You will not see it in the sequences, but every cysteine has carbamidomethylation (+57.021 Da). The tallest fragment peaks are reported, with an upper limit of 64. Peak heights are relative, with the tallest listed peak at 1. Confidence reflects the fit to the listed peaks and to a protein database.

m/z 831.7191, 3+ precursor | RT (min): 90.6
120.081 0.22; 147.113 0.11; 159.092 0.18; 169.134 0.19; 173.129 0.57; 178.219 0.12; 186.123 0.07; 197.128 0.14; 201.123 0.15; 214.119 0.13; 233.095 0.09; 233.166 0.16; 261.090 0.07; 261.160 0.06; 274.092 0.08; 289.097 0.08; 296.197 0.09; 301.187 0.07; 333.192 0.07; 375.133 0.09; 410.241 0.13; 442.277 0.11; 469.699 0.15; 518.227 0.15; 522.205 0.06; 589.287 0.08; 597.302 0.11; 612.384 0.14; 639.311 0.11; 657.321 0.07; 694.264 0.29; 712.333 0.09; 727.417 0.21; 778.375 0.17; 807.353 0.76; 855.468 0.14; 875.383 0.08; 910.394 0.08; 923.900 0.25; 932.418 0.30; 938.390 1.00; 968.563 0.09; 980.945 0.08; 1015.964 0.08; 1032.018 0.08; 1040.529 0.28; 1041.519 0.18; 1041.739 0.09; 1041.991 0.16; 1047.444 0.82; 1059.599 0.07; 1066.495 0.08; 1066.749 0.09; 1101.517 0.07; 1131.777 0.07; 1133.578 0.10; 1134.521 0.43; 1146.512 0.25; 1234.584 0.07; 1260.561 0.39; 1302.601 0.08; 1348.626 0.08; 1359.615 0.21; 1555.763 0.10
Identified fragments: 147.113 -> y1, 333.192 -> y2, 597.302 -> y4, 712.333 -> y5, 875.383 -> y6, 932.418 -> y7, 1047.444 -> y8, 1146.512 -> y9, 1260.561 -> y10, 1359.615 -> y11, 1555.763 -> y13, 778.375 -> y13++, 694.264 -> b5, 807.353 -> b6, 938.390 -> b7, 469.699 -> b7++, 518.227 -> b8++, 1134.521 -> b9, 910.394 -> a7, 169.134 -> int(PV-CO), 186.123 -> int(VN-CO), 197.128 -> int(PV), 214.119 -> int(VN), 296.197 -> int(PVV), 410.241 -> int(PVVN), 120.081 -> F immonium, 159.092 -> W immonium
ID: HMDFYIMPVVNVDGYDYTWK, 99%
Mods: none
Molecular formula: C117H161N25O32S2
Calculated mass: 2492.1181 Da
Error: +7.0 ppm
Intensity explained: 60%
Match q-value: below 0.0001
Precursor neutral mass: 2492.135 Da
Order not shown by the fragments: H1-Y5, Y17-T18

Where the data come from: The proteins underwent trypsin digestion. Precursors were fragmented using HCD; instrument: Orbitrap Fusion Lumos.